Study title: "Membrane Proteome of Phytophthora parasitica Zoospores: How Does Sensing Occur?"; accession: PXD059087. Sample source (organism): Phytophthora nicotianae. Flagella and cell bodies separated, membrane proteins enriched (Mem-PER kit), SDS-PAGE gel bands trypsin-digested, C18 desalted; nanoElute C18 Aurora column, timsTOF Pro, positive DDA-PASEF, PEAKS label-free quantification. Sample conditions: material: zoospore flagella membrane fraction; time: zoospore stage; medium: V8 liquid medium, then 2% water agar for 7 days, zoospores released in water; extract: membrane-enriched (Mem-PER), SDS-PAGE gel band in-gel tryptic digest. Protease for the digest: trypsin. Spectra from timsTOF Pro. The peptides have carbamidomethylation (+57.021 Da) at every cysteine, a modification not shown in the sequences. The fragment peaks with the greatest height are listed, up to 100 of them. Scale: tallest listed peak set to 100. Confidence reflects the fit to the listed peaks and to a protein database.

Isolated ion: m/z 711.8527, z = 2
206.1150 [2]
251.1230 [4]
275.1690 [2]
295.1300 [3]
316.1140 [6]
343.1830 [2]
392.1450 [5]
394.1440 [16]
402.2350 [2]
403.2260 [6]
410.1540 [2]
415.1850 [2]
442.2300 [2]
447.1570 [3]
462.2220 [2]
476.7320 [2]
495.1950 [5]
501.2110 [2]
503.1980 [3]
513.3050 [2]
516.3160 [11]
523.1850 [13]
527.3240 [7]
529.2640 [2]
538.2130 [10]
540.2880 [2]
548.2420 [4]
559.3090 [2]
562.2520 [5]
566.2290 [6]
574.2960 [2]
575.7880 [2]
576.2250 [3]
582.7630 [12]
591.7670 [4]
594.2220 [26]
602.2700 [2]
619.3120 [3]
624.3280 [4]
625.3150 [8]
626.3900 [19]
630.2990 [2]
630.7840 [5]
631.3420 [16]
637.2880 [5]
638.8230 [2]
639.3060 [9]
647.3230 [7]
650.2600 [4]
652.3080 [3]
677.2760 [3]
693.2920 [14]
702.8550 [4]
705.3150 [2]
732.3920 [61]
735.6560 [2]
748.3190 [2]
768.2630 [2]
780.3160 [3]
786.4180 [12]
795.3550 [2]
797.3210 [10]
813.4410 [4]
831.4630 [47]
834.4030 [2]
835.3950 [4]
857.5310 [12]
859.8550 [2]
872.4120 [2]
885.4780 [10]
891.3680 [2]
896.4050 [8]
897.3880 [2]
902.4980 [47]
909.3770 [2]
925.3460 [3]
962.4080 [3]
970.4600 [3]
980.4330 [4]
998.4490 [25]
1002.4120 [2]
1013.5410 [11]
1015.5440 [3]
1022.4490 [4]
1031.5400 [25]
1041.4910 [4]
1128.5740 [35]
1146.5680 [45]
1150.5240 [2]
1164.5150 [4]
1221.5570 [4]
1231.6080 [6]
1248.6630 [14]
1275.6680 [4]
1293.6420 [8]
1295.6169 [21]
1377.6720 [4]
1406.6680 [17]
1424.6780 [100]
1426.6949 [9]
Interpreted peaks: 295.1300 y2+ | 392.1450 y3-H2O+ | 410.1540 y3+ | 527.3240 b5+ | 538.2130 y4+ | 626.3900 b6+ | 637.2880 y5+ | 702.8550 parent-H2O++ | 786.4180 b7+ | 797.3210 y6+ | 885.4780 b8+ | 1013.5410 b9+ | 1128.5740 b10+
Candidates, best first:
* LKGEVVCVQDFE [very high]
Modified residues: only the fixed ones | Elemental formula: C62H99N15O21S | Bond coverage: 6 of 11 | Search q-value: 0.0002 | Residues the ladder does not order: L1-V5, F11-E12